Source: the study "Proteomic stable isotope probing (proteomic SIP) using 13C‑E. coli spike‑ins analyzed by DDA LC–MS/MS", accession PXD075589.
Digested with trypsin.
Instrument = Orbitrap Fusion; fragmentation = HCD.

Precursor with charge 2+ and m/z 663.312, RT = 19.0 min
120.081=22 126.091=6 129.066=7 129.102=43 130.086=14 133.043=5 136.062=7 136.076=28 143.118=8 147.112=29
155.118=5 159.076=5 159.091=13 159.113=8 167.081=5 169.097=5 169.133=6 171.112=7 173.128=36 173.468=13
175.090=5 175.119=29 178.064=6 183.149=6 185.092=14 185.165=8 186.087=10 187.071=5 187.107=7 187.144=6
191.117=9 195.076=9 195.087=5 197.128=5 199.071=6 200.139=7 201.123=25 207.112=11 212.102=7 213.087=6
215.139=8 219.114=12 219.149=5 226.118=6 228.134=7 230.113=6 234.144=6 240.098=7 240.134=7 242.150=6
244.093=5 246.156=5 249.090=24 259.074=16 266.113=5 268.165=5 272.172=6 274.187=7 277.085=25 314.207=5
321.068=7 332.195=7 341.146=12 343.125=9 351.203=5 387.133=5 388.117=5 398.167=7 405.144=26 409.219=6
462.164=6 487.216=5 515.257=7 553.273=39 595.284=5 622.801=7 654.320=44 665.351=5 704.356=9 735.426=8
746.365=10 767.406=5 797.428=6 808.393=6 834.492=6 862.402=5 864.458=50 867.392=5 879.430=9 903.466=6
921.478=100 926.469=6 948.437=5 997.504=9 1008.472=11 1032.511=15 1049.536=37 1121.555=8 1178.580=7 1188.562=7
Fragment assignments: y1 +R = 175.119, y2 +A = 246.156, y3 +Y = 409.219, y5 +GS = 553.273, y6 +T = 654.320, y7 +L = 767.406, y8 +P = 864.458, y9 +G = 921.478, y10 +Q = 1049.536, y11 +E = 1178.580, b2 +M(+15.99)E = 277.085, b3 +Q = 405.144, b4 +G = 462.164, y9-H2O = 903.466, y10-NH3 = 1032.511, b2-CH4SO = 213.087, b2-H2O = 259.074, b3-CH4SO = 341.146, b3-H2O = 387.133, b3-NH3 = 388.117, b4-CH4SO = 398.167, a2 = 249.090, int. TG = 159.076, int. QG = 186.087, int. LT-CO = 187.144, int. LT-H2O = 197.128, int. LT = 215.139, int. GPL = 268.165, imm Y = 136.076
Best candidate: M(+15.99)EQGPLTGSYAR
How sure: 99%
Modified residues: oxidation on M1
Calculated monoisotopic mass: 1324.6082 Da
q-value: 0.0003
Measured neutral mass: 1324.609 Da
Stretches of unproven order: G8-S9